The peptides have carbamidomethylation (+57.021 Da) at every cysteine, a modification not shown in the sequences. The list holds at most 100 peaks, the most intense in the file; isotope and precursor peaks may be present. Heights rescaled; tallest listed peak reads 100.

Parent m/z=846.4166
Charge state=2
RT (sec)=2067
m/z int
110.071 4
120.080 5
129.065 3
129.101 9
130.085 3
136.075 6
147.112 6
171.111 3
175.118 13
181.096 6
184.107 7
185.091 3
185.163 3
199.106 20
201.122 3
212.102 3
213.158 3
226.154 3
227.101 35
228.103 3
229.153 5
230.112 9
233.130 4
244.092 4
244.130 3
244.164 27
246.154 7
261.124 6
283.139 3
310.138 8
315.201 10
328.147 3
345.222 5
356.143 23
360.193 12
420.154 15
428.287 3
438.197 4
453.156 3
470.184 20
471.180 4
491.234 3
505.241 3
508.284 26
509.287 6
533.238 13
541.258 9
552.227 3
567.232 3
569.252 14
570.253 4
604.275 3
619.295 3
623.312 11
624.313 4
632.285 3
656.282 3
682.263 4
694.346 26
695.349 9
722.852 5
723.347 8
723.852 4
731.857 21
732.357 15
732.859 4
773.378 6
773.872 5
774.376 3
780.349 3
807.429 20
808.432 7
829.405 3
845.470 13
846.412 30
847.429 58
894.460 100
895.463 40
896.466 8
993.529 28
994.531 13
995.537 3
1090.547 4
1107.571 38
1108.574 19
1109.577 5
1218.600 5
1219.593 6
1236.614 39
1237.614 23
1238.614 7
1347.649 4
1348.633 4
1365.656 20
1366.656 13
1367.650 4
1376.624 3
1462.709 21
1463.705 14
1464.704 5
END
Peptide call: AGTPEENVSLADYVAR - 99%
PTMs: none
Molecular formula: C72H114N20O27
Intensity explained: 76%
Cleavages seen: 14 of 15
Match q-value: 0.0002
Order taken from the database: A1-G2
Assigned peaks: 129.065 is b2; 136.075 is imm. Y; 171.111 is int. VA; 175.118 is y1; 181.096 is int. TP-H2O; 199.106 is int. TP; 201.122 is int. SL; 212.102 is b3-H2O; 227.101 is int. PE; 228.103 is int. PE 13C; 230.112 is b3; 244.092 is int. EN; 246.154 is y2; 310.138 is int. TPE-H2O; 328.147 is int. TPE; 345.222 is y3; 356.143 is int. PEE; 438.197 is b5-H2O; 470.184 is int. PEEN; 508.284 is y4; 509.287 is y4 13C; 567.232 is b6-H2O; 569.252 is int. PEENV; 570.253 is int. PEENV 13C; 623.312 is y5; 624.313 is y5 13C; 656.282 is int. PEENVS; 682.263 is b7-NH3; 694.346 is y6; 695.349 is y6 13C; 722.852 is y13-H2O++; 723.347 is y13-NH3++; 723.852 is y13-NH3++ 13C; 731.857 is y13++; 732.357 is y13++ 13C; 732.859 is y13++ 13C2; 773.378 is y14-H2O++; 780.349 is b8-H2O; 807.429 is y7; 808.432 is y7 13C; 846.412 is prec++; 894.460 is y8; 895.463 is y8 13C; 896.466 is y8 13C2; 993.529 is y9; 994.531 is y9 13C; 995.537 is y9 13C2; 1090.547 is y10-NH3; 1107.571 is y10; 1108.574 is y10 13C; 1109.577 is y10 13C2; 1218.600 is y11-H2O; 1219.593 is y11-NH3; 1236.614 is y11; 1237.614 is y11 13C; 1238.614 is y11 13C2; 1347.649 is y12-H2O; 1348.633 is y12-NH3; 1365.656 is y12; 1366.656 is y12 13C; 1367.650 is y12 13C2; 1462.709 is y13; 1463.705 is y13 13C; 1464.704 is y13 13C2

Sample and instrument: Sample conditions: organism: human gut metagenome; material: feces (ex vivo cultured gut microbiota). The proteins were cleaved with trypsin. Mass spectrometer Orbitrap Exploris 480, fragmentation HCD.